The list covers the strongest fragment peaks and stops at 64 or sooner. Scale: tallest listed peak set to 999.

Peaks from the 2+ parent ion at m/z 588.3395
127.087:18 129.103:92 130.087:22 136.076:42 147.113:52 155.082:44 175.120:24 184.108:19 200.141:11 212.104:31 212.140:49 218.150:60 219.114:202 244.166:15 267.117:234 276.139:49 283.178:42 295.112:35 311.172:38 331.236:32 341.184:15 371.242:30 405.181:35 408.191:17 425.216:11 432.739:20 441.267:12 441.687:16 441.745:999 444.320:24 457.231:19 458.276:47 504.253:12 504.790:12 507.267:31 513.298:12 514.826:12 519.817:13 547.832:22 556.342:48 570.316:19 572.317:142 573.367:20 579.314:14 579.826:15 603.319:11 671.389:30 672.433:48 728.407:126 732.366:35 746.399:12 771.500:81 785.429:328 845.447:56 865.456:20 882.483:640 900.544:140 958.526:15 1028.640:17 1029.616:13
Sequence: unidentified
Neutral mass: 1174.664 Da

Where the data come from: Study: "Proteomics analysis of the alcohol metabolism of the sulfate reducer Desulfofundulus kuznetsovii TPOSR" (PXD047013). Source species: Desulfofundulus sp. TPOSR. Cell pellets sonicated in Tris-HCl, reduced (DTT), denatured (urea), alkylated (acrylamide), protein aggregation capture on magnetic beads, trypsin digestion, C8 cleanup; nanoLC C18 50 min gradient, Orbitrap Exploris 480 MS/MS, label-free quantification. Sample conditions: strain: TPOSR (DSM 110707); genome: GCF_011393055.1; material: cells; treatment: lactate (20 mM) as electron donor; time: mid-exponential phase. Proteins were cut into peptides with trypsin. Instrument: Orbitrap Exploris 480 (fragmentation by HCD).